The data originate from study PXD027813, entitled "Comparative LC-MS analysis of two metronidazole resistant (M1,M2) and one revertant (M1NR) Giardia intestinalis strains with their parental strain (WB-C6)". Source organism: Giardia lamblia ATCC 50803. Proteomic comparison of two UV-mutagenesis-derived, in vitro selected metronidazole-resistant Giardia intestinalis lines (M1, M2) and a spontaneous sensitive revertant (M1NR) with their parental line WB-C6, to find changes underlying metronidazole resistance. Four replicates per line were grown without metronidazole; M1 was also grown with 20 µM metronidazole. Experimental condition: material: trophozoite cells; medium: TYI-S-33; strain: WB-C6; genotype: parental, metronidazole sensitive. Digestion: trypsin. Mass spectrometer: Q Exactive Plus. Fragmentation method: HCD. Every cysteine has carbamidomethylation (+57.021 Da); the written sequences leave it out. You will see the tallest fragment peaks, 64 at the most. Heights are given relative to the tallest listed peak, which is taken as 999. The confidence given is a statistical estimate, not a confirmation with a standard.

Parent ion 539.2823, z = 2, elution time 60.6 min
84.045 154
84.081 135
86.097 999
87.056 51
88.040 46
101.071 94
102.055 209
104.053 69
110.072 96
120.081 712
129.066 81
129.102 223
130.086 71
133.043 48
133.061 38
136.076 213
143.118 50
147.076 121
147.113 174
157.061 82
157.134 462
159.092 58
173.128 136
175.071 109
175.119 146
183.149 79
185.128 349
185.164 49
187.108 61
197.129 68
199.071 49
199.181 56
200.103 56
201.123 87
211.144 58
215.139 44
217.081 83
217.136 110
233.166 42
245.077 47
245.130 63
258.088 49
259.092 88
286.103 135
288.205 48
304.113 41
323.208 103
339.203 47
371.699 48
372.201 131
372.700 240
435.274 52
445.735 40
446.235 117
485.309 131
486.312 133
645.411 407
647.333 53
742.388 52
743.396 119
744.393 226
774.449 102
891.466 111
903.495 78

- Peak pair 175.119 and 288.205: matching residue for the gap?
  That is a gap of 113.086, so it matches leucine or isoleucine (L/I) (residue mass 113.084).

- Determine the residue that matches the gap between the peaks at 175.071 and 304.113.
  Subtraction gives 129.042, which matches the residue mass of glutamate (E) (129.043).

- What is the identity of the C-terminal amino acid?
  Residue: arginine (R).

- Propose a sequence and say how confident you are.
  SSEEPLFLR [0.99]

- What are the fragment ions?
  imm. E-H2O = 84.045; imm. L/I = 86.097; imm. E = 102.055; imm. F = 120.081; a2 = 147.076; b2-H2O = 157.061; b2 = 175.071; y1 = 175.119; b3-H2O = 286.103; y2 = 288.205; b3 = 304.113; y5++ = 323.208; y3 = 435.274; y5 = 645.411; y6 = 774.449; y7 = 903.495

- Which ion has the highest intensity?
  m/z 86.097 = imm. L/I; the immonium ion of leucine or isoleucine.